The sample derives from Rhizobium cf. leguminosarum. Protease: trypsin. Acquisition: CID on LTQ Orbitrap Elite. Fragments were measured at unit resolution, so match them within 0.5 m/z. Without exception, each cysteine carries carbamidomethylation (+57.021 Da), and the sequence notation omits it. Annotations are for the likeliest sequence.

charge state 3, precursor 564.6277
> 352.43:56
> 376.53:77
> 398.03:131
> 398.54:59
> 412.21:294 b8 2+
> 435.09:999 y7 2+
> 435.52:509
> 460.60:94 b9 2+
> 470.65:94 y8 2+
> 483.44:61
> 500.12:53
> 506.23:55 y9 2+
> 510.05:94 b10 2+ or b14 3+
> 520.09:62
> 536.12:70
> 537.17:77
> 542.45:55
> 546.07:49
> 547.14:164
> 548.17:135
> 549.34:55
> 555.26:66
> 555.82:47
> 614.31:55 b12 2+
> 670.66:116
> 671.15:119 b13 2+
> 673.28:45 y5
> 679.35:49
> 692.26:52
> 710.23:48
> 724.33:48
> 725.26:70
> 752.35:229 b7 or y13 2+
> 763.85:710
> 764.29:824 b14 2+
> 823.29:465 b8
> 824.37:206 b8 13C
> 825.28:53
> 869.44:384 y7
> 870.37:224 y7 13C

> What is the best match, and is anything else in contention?
MGHIELAAPVAHIWF
How sure: 99%

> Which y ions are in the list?
y5, y7, y8 and y9.

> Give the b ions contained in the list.
b8, b9, b12, b13 and b14.

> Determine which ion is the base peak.
The peak at m/z 435.09 is y7 2+: the last 7 residues (PVAHIWF), charge 2+.

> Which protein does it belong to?
DNA-directed RNA polymerase subunit beta' (rpoC, A0A179BYT6, Rhizobium leguminosarum), residues 103 to 117; it is shared, with other genes numbering 1.